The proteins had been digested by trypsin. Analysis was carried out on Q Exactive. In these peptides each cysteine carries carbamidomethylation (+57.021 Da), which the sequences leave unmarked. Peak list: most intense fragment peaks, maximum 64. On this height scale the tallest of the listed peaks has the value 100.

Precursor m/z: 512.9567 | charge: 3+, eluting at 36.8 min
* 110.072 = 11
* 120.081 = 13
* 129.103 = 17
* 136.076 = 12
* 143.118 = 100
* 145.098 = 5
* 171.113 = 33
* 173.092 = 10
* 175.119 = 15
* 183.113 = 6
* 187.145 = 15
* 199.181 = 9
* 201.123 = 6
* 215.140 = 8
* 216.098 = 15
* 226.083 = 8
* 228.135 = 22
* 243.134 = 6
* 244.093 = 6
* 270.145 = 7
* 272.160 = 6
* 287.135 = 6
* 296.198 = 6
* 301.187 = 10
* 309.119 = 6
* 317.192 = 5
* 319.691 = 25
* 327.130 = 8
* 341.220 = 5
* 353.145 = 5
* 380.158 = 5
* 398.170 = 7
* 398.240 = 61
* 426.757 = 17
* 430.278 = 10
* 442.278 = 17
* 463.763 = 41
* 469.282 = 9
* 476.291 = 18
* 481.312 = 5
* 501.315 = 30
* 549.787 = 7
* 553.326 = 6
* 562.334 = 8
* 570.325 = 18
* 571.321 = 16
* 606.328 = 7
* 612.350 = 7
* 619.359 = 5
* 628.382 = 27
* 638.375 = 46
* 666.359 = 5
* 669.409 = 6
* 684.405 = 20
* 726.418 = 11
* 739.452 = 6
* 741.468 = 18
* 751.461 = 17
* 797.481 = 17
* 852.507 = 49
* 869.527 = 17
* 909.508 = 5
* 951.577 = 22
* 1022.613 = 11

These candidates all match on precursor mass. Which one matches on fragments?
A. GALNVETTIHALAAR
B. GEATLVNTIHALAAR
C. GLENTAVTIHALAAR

Option C. Looking at matched b and y ions, we get 9 for A, 9 for B and 15 for C.

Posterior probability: 0.99
Fragment matches: 143.118 a2 | 852.507 y8 | 638.375 y6 | 171.113 b2 | 501.315 y5 | 319.691 y6^2+ | 951.577 y9 | 476.291 y9^2+ | 751.461 y7 | 426.757 y8^2+ | 187.145 internal TI-CO | 216.098 internal NT | 175.119 y1 | 110.072 imm(H) | 1022.613 y10 | 430.278 y4 | 173.092 internal TA | 215.140 internal TI | 226.083 internal EN-H2O | 562.334 y11^2+ | 201.123 internal VT | 183.113 internal VT-H2O | 553.326 y11-H2O^2+ | 287.135 internal NTA | 272.160 a3 | 244.093 internal EN | 243.134 internal LE | 145.098 internal TA-CO | 317.192 y3 | 619.359 y12^2+
Probable co-eluting peptide: KPVVGFIAGVTAPPGK [z=3] - 301.187 y3 | 398.240 y4 | 481.312 b5 | 570.325 y6 | 628.382 b6 | 726.418 y8 | 741.468 b7 | 869.527 b9